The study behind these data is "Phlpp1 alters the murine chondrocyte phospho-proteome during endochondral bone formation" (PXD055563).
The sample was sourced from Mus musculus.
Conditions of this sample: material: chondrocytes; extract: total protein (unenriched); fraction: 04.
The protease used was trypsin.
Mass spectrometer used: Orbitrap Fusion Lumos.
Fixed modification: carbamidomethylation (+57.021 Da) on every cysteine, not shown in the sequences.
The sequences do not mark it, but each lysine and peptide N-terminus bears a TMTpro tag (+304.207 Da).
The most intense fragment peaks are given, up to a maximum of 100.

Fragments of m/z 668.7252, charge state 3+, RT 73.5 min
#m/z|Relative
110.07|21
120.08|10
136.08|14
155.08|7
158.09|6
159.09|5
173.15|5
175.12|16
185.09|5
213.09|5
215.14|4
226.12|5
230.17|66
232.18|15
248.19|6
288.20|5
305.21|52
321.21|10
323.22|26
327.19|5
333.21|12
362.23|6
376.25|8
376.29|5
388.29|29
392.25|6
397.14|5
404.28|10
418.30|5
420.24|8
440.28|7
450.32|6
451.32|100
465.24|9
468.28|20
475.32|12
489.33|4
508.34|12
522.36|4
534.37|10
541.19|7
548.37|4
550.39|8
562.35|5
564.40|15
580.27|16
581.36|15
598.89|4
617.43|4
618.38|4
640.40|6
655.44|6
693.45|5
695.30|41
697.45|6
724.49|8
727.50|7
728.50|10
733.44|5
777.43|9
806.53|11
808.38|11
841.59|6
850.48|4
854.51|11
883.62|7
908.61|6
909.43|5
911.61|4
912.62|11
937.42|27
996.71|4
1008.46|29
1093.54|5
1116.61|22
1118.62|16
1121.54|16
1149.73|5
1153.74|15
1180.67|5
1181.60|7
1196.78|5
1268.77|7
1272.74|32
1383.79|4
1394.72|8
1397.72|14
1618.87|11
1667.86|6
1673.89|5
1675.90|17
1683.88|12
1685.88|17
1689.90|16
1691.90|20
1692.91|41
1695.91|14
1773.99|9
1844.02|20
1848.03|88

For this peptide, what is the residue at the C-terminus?
K (lysine).

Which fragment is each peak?
451.32: y1 +K, 883.62: y2 +K, 996.71: y3 +L, 534.37: y4 2+ +A, 1196.78: y5 +E, 598.89: y5 2+, 655.44: y6 2+ +L, 465.24: b1 +C, 580.27: b2 +D, 695.30: b3 +D, 808.38: b4 +L, 937.42: b5 +E, 1008.46: b6 +A, 1121.54: b7 +L, 777.43: b8 2+ +K, 909.43: a5, 1093.54: a7, 617.43: ALK internal, 305.21: whole tag

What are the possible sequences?
CDDLEALKK - 99%

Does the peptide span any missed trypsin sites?
1, located after K8.

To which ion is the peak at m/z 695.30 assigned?
m/z 695.30 corresponds to b3, i.e. the first 3 residues (CDD), charge 1+.

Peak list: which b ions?
b1, b2, b3, b4, b5, b6, b7 and b8.